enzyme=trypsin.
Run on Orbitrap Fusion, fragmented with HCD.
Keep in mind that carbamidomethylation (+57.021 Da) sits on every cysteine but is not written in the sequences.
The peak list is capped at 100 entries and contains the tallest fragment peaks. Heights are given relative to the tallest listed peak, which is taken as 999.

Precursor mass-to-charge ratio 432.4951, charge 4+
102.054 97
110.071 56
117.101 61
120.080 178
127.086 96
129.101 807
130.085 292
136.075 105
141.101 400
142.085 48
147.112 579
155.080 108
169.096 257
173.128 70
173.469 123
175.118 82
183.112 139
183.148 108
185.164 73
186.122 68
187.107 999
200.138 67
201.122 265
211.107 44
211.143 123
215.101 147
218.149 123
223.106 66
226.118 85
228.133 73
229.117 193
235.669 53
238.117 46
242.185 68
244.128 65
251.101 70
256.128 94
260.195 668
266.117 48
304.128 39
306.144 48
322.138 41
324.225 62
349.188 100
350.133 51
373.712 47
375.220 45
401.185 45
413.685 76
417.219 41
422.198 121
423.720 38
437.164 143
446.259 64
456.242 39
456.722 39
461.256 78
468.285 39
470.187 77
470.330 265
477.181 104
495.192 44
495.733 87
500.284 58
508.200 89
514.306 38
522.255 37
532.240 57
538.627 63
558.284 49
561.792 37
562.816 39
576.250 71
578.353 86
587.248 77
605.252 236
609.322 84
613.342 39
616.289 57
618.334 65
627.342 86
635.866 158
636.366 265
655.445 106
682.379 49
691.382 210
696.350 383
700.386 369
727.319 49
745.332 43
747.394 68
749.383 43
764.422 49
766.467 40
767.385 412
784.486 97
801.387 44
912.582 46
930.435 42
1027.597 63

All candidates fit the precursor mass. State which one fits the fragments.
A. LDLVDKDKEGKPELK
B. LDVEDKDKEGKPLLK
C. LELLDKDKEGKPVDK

Candidate B: LDVEDKDKEGKPLLK. Matching the b and y ions to the spectrum gives 5 for A, 15 for B and 2 for C.

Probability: 0.99
Interpreted peaks:
ion	m/z
imm(E)	102.054
y1-H2O	129.101
y1-NH3	130.085
y1	147.112
a2	201.122
b2-H2O	211.107
b2	229.117
y4²⁺	235.669
y2-H2O	242.185
y2	260.195
internal PLL	324.225
y4	470.330
y13³⁺	500.284
y9²⁺	514.306
y14³⁺	538.627
y10²⁺	578.353
y11²⁺	635.866
y6	655.445
y12-H2O²⁺	691.382
y12²⁺	700.386
y7	784.486
y8	912.582
y9	1027.597